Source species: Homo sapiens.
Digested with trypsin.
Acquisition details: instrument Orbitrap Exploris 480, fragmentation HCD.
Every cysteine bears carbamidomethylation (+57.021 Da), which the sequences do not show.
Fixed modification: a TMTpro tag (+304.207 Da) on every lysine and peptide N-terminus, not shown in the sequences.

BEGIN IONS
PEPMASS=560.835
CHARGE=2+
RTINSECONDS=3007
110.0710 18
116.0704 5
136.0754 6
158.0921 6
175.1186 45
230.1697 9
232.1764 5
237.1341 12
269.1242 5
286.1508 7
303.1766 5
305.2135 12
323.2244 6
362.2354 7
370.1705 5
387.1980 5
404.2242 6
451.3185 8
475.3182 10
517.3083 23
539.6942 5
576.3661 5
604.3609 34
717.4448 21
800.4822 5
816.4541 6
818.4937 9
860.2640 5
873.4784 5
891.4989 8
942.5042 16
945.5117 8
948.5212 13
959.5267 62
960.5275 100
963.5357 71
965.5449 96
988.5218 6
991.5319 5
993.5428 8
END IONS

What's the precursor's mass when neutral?
Multiplying (m/z − 1.00728) by 2 gives a neutral mass of 1119.655 Da.

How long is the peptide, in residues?
7 amino acid residues.

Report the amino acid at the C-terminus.
R, that is, arginine.

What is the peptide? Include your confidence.
GLELTQR - secure

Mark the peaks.
158.0921 → y1-NH3
175.1186 → y1
286.1508 → y2-NH3
303.1766 → y2
305.2135 → whole tag
362.2354 → b1
387.1980 → y3-NH3
404.2242 → y3
475.3182 → b2
517.3083 → y4
576.3661 → a3
604.3609 → b3
717.4448 → b4
800.4822 → b5-H2O
818.4937 → b5

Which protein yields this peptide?
Formin-like protein 1 (FMNL1, O95466), residues 925 to 931.

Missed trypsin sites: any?
No site was missed.

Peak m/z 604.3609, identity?
m/z 604.3609 is b3: the first 3 residues (GLE), charge 1+.

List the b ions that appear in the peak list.
b1, b2, b3, b4 and b5.